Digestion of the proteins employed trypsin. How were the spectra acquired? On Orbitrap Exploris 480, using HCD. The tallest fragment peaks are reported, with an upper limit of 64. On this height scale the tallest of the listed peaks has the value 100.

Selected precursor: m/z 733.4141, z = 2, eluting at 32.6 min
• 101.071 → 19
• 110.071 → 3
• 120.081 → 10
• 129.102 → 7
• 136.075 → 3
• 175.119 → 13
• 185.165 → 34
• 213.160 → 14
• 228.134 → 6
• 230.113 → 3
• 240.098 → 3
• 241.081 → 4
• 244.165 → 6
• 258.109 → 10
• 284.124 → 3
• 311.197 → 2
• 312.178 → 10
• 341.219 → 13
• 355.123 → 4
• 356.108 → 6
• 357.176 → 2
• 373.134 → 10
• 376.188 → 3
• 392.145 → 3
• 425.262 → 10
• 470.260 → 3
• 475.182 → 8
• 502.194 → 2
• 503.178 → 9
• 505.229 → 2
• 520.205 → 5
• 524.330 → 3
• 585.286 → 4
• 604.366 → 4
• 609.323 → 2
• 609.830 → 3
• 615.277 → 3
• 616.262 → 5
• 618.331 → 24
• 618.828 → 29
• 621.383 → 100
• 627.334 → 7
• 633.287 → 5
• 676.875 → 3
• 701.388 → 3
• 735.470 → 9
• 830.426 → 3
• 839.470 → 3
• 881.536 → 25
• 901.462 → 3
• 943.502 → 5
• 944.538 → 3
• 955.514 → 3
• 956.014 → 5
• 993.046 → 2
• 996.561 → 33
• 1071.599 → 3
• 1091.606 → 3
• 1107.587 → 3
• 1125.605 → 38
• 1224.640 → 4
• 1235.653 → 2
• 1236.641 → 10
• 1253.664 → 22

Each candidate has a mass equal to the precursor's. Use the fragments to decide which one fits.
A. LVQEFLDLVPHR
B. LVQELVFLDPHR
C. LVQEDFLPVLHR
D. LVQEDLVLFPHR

C, i.e. LVQEDFLPVLHR.

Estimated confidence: very strong, 99%
Labelled peaks: 175.12 -> y1 | 312.18 -> y2 | 425.26 -> y3 | 524.33 -> y4 | 621.38 -> y5 | 881.54 -> y7 | 996.56 -> y8 | 1125.61 -> y9 | 1253.66 -> y10 | 627.33 -> y10++ | 676.88 -> y11++ | 213.16 -> b2 | 341.22 -> b3 | 470.26 -> b4 | 585.29 -> b5 | 1107.59 -> y9-H2O | 1235.65 -> y10-H2O | 1236.64 -> y10-NH3 | 618.33 -> y10-H2O++ | 618.83 -> y10-NH3++ | 185.17 -> a2 | 228.13 -> int. VQ | 230.11 -> int. QE-CO | 240.10 -> int. QE-H2O | 258.11 -> int. QE | 355.12 -> int. QED-H2O | 357.18 -> int. VQE | 373.13 -> int. QED | 376.19 -> int. DFL | 392.15 -> int. EDF | 505.23 -> int. EDFL | 520.21 -> int. QEDF | 101.07 -> immonium Q | 110.07 -> immonium H | 120.08 -> immonium F